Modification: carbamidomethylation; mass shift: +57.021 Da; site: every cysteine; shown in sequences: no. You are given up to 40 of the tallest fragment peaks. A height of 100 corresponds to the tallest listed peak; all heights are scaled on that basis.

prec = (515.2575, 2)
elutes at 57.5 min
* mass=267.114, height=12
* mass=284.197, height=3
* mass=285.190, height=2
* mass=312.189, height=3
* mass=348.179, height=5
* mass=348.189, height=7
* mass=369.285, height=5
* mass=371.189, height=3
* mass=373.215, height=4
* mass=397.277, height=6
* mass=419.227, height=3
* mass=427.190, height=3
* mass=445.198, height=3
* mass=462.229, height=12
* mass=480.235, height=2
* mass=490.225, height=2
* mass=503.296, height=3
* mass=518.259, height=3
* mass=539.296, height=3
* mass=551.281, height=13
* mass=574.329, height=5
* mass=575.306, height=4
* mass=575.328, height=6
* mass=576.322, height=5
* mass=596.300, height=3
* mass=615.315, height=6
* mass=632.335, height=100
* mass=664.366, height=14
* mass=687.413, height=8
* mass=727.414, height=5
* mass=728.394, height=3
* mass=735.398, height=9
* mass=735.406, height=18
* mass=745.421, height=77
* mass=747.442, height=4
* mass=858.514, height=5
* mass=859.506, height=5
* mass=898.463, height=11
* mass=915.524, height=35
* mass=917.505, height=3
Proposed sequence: MYALAFDAK
Estimated probability: 99%
Modified residues: none
Elemental formula: C48H72N10O13S
Precursor mass error: +0.3 ppm
Intensity explained: 19%
Cleavages seen: 4 of 8
Residues the ladder does not order: A5-K9
Fragment matches: a2 = 267.114; y4-H2O = 462.229; y5 = 551.281; y6 = 664.366; y7 = 735.406; y8 = 898.463
Probable co-eluting peptide: IGILGLNGSGK (2+), giving b3 = 284.197; y4 = 348.189; y7 = 632.335; y8 = 745.421; y10 = 915.524

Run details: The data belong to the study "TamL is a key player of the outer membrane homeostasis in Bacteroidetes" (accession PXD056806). Organism: Flavobacterium johnsoniae. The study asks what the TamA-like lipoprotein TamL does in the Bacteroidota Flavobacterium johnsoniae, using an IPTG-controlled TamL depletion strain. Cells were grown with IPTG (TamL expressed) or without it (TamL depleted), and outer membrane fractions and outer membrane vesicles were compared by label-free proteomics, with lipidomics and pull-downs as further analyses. Conditions of this sample: medium: CYE medium. The enzyme used for digestion was trypsin. Mass spectrometer used: timsTOF Pro.